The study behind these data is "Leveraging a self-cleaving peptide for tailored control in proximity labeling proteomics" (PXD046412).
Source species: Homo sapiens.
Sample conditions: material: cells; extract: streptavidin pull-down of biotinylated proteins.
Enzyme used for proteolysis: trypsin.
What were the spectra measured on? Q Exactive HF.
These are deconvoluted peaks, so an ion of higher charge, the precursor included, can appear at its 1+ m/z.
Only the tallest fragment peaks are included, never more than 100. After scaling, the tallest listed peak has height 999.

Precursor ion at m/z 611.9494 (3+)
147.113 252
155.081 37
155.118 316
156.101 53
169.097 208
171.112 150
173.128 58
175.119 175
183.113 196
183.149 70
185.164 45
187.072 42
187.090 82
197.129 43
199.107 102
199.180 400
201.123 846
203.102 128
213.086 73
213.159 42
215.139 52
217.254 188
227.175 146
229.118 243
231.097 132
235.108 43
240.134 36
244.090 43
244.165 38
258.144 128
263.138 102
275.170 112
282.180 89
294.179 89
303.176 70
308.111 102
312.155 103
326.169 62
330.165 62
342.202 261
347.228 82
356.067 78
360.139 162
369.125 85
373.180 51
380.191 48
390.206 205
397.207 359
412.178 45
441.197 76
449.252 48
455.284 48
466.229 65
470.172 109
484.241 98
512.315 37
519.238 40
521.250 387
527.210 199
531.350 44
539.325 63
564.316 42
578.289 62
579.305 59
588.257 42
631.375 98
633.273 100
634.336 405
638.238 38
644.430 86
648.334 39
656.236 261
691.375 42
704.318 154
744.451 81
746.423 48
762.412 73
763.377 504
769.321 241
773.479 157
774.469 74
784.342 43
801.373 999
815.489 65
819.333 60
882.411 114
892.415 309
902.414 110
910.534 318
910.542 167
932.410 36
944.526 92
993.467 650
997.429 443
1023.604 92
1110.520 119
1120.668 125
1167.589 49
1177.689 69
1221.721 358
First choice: C(+119.00)IPALDSLTPANEDQK
Confidence in the match: likely, 75%
Other possibilities: none of these - long shot, 25%
Neutral mass: 1832.826 Da
What each peak is: y1 147.113; y3-17^2 187.090; y2-17 258.144; y2 275.170; a2 308.111; y4 519.238; y5 633.273; y6 704.318; y7-17 784.342; y7 801.373; b7 819.333; y8 902.414; b8 932.410